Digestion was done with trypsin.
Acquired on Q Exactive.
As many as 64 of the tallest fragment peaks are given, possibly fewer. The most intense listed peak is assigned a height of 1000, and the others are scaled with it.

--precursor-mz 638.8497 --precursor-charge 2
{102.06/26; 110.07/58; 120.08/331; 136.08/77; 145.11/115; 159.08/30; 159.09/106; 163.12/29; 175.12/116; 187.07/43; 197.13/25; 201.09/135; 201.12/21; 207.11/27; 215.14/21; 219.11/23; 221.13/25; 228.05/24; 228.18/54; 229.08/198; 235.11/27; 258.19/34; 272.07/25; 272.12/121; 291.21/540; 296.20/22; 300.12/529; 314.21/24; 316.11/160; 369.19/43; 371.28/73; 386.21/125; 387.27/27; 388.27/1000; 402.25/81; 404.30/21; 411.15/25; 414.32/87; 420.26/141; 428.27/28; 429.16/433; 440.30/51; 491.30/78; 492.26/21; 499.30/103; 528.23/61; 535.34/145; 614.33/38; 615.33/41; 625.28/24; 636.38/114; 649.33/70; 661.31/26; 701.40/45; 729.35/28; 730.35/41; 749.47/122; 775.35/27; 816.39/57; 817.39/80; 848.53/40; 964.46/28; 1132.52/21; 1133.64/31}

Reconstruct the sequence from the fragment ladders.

The neutral mass calculated from the precursor m/z 638.8497 and charge 2+ is 1275.685 Da.

y series | from C-terminus | start H2O + H+ (19.018):
y1 291.21: +272.19 = K(+144.10)
y2 388.27: +97.06 = P
y3 535.34: +147.07 = F
y4 636.38: +101.04 = T
y5 749.47: +113.09 = L/I
y6 848.53: +99.06 = V
Step from the final y ion to the whole peptide (MH+): 428.16 = an unassigned stretch

With a proton (1.007) as the starting point, the b ladder from the N-terminus reads:
b2 229.08: +228.07 = perhaps N + N
b3 300.12: +71.04 = A
b4 429.16: +129.04 = E
b5 528.23: +99.07 = V

Result: [228.07 Da]AEVLTFPK[+144.1021], incomplete where a mass is shown. Leu and Ile weigh the same, so both are written L.

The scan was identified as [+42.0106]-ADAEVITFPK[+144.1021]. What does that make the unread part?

[+42.0106]-AD weighs 228.075, for the gap of 228.07.
Whole peptide: calculated 1275.683 Da, measured 1275.685.

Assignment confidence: confident, 99%
Annotation: 102.06 imm(E), 120.08 imm(F), 145.11 tag ion, 159.08 int. DA-28, 187.07 int. DA, 197.13 int. IT-18, 201.09 a2, 215.14 int. IT, 229.08 b2, 272.12 a3, 291.21 y1, 296.20 int. VIT-18, 300.12 b3, 314.21 int. VIT, 316.11 int. DAE, 388.27 y2, 411.15 b4-18, 429.16 b4, 528.23 b5, 535.34 y3, 636.38 y4, 749.47 y5, 848.53 y6